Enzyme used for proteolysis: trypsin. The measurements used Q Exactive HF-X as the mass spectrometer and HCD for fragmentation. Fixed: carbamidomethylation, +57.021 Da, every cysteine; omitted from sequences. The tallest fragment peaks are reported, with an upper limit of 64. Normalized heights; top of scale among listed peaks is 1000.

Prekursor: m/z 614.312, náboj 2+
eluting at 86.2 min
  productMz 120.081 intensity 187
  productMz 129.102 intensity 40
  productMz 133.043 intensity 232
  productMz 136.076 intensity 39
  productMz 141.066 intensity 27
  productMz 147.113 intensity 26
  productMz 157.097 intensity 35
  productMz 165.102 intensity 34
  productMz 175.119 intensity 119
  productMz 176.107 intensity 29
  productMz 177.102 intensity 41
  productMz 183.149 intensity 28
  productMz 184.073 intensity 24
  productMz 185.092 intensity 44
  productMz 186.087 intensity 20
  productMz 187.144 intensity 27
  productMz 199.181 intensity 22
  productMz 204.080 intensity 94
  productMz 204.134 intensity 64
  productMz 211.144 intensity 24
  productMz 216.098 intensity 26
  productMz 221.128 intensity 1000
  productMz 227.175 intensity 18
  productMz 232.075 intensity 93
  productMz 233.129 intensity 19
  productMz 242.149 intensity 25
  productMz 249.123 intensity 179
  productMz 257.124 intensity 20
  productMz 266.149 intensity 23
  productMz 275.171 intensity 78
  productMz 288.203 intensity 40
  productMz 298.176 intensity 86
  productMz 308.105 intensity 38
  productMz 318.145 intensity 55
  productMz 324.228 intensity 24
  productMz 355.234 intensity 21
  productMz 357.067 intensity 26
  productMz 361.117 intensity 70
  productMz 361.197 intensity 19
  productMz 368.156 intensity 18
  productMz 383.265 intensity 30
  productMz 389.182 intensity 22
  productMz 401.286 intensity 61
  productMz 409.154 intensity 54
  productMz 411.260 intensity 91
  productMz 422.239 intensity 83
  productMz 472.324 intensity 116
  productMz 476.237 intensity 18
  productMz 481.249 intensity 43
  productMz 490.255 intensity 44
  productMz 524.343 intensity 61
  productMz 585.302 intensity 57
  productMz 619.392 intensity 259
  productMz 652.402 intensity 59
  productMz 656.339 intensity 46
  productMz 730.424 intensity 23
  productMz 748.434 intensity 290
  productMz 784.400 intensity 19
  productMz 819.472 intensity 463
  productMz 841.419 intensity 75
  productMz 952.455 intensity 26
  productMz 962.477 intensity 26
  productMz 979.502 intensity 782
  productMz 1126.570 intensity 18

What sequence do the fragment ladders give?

With m/z 614.312 and charge 2+, the precursor has a neutral mass of 1226.609 Da.

y series, reading in from the C-terminus, initial value water plus a proton (19.018):
y1 175.119: +156.101 = R
y2 288.203: +113.084 = L/I
y3 401.286: +113.083 = L/I
y4 472.324: +71.038 = A
y5 619.392: +147.068 = F
y6 748.434: +129.042 = E
y7 819.472: +71.038 = A
y8 979.502: +160.030 = C(+57.02)
y9 1126.570: +147.068 = F
MH+ minus the last y ion: 101.05 = T

In the b series, reading runs from the N-terminus and begins at a proton (1.007):
b2 249.123: +248.116 = a gap, perhaps F + T
b3 409.154: +160.031 = C(+57.02)

Sequence matched: TFCAEFALLR (theoretical mass 1226.612 Da). Note that the steps do not separate L from I.

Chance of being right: 99%
Identified fragments: 221.128 a2, 979.502 y8, 819.472 y7, 748.434 y6, 619.392 y5, 133.043 imm. C(cam), 120.081 imm. F, 249.123 b2, 175.119 y1, 472.324 y4, 204.080 int. CA-CO, 232.075 int. CA, 361.117 int. CAE, 401.286 y3, 409.154 b3, 490.255 y8 2+, 481.249 y8-H2O 2+, 288.203 y2, 308.105 int. FC, 962.477 y8-NH3, 730.424 y6-H2O, 199.181 int. LL-CO, 1126.570 y9, 227.175 int. LL